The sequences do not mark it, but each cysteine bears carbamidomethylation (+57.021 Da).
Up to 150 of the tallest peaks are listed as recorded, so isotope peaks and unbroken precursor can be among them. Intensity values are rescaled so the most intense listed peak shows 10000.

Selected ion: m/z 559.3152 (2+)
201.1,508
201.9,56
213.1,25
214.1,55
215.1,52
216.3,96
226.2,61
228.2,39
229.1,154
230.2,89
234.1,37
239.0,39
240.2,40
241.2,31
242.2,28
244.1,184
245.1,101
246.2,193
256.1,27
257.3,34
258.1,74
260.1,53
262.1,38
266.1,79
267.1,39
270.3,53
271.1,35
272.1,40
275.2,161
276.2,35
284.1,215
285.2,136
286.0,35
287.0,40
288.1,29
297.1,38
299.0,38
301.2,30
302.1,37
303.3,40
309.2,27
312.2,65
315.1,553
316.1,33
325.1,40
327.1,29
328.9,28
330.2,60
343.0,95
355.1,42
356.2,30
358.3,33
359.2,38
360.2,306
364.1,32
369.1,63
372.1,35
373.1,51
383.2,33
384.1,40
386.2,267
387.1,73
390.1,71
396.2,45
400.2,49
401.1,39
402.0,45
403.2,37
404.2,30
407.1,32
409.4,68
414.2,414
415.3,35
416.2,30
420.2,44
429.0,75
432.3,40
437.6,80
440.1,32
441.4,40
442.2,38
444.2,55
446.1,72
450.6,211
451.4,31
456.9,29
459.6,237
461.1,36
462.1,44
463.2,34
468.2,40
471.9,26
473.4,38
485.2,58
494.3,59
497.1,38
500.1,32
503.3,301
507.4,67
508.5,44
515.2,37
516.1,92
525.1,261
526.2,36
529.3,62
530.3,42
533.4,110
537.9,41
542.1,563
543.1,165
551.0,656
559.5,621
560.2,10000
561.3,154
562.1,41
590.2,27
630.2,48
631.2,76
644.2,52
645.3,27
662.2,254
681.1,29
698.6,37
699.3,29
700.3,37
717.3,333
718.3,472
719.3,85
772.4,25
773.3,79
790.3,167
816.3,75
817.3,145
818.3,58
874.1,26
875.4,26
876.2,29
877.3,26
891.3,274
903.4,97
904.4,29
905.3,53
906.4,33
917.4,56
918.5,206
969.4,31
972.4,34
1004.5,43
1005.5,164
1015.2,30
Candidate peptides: {"ISTVSTERPK": "99%"}
Chemical formula: C47H84N14O17
Theoretical neutral mass: 1116.6139 Da
Explained intensity: 10%
Backbone bonds with an ion: 8 of 9
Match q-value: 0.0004
Protein's organism: Bacillus subtilis
Neutral mass: 1116.616 Da
Annotation: 201.1 (b2), 244.1 (y2), 284.1 (b3-H2O), 302.1 (b3), 400.2 (y3), 459.6 (y8²⁺), 529.3 (y4), 630.2 (y5), 699.3 (y6-H2O), 717.3 (y6), 718.3 (b7), 719.3 (b7 isotope), 816.3 (y7), 917.4 (y8), 1004.5 (y9)

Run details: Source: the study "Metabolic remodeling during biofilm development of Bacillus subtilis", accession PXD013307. The sample material stems from Bacillus subtilis subsp. subtilis NCIB 3610 = ATCC 6051 = DSM 10. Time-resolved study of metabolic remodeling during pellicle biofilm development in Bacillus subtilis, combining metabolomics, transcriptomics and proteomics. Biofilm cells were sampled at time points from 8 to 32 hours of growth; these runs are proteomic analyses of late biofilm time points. Experimental condition: strain: NCIB 3610; material: pellicle biofilm cells; time: 32 h. The digestion used trypsin. Note that fragmentation was by HCD. Expect fragment mass errors of up to 0.5 m/z.